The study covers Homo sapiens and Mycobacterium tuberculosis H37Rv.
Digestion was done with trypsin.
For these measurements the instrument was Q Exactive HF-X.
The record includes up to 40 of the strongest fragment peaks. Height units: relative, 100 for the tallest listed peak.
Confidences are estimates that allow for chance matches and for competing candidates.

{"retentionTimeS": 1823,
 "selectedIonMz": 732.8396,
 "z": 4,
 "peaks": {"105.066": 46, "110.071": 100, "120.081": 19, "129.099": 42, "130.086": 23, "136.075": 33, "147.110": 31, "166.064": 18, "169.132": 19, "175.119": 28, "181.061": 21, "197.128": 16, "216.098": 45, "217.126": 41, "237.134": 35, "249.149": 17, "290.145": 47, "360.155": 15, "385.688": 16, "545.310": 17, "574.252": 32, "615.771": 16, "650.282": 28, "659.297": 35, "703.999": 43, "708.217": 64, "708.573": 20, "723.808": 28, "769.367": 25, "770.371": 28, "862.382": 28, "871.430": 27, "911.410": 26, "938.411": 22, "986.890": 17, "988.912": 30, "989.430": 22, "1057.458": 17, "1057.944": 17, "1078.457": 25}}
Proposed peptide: VPFDAATLHTSTAMAAQHGMDDDGRGQK, probability 0.90
PTMs: none
Molecular formula: C121H190N38O43S2
Precursor error: +0.1 ppm
Matched intensity: 33%
Bond coverage: 8 of 27
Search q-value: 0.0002
Source protein: Gelsolin (GSN, Q3SX14)
Residues: 369-396
Taxon: Bos taurus
Marked peaks:
* 110.071 = Imm-H
* 120.081 = Imm-F
* 130.086 = y1-NH3
* 147.110 = y1
* 169.132 = a2
* 197.128 = b2
* 360.155 = y10^3
* 545.310 = y5
* 862.382 = y25^3
* 911.410 = y26^3
* 938.411 = y18^2
* 988.912 = y19^2
* 1057.458 = y20^2
* 1078.457 = y10